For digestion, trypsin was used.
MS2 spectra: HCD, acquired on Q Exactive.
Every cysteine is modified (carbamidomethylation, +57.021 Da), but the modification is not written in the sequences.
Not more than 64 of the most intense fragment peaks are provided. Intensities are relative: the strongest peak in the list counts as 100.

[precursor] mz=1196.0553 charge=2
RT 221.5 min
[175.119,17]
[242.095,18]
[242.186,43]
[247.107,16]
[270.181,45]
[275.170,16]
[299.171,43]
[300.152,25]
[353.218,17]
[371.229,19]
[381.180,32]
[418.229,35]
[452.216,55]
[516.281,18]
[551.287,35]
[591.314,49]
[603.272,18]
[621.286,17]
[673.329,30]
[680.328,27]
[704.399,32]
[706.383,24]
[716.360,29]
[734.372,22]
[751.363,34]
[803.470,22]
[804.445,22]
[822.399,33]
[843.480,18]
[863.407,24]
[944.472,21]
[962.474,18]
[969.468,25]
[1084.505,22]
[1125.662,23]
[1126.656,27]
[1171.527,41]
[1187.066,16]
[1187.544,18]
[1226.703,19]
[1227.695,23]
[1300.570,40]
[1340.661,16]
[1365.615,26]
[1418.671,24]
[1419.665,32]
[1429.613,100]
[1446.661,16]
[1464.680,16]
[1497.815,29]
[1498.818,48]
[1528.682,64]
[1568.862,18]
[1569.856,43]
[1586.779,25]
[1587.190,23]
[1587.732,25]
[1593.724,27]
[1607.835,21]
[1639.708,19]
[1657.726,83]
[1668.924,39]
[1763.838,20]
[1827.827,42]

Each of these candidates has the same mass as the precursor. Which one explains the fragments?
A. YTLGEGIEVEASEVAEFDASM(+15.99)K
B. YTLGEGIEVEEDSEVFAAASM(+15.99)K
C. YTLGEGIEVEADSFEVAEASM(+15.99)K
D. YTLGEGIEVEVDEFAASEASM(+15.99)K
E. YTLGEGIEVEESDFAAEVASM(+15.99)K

E, sequence YTLGEGIEVEESDFAAEVASM(+15.99)K. For the b and y ions, the match counts are 11 for A, 13 for B, 12 for C, 11 for D and 18 for E.

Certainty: 90%
Annotation: 1429.61 [y13], 1657.73 [y15], 1528.68 [y14], 452.22 [y4], 1827.83 [y17], 1171.53 [y11], 1300.57 [y12], 551.29 [y5], 751.36 [y7], 822.40 [y8], 381.18 [y3], 716.36 [b7-H2O], 1593.72 [y15-CH4SO], 680.33 [y6], 1365.62 [y13-CH4SO], 969.47 [y9], 863.41 [b8], 734.37 [b7], 1084.51 [y10], 944.47 [b9-H2O], 1763.84 [y17-CH4SO], 1639.71 [y15-H2O], 1187.54 [parent-NH3++], 962.47 [b9], 603.27 [b6-H2O], 621.29 [b6], 1464.68 [y14-CH4SO], 247.11 [b2-H2O]